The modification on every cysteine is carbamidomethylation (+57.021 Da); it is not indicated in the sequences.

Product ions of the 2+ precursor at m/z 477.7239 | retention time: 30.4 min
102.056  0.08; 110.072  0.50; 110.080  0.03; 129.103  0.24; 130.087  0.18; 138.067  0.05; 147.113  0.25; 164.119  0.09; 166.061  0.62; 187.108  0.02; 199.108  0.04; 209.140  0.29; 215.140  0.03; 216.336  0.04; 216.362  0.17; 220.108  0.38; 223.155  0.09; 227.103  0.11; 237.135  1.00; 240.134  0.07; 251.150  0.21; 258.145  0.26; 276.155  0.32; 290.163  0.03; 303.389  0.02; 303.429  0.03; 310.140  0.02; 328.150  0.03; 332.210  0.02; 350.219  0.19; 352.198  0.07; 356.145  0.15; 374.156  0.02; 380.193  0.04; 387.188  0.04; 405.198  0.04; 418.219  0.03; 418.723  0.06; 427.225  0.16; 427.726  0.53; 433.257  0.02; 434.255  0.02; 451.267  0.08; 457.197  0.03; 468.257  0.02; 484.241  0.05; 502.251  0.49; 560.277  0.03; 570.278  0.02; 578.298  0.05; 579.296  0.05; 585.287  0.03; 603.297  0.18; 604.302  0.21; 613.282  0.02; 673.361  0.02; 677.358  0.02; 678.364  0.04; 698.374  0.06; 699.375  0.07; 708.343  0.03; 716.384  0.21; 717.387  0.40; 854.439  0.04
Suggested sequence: EKEYEEK, highly likely
Elemental formula: C41H63N9O17
Mass error: -1.0 ppm
Intensity explained: 17%
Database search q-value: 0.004
Neutral mass: 953.433 Da
Residues the ladder does not order: E1-K2
Peak labels: a1 (102.056); y1-H2O (129.103); y1-NH3 (130.087); y1 (147.113); b2-H2O (240.134); b2 (258.145); y2 (276.155); b3 (387.188); y3 (405.198)
Probably mixed in: VHLTPEEK (2+), giving b2 (237.135); b3 (350.219); b4 (451.267); y4 (502.251); y5 (603.297); b6 (677.358); y6 (716.384)

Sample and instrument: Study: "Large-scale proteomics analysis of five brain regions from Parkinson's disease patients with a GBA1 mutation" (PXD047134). Organism of origin: Homo sapiens. Conditions of this sample: material: brain tissue; clinical group: idiopathic Parkinson's disease. Proteins were proteolysed with trypsin. Acquisition: HCD on Q Exactive HF.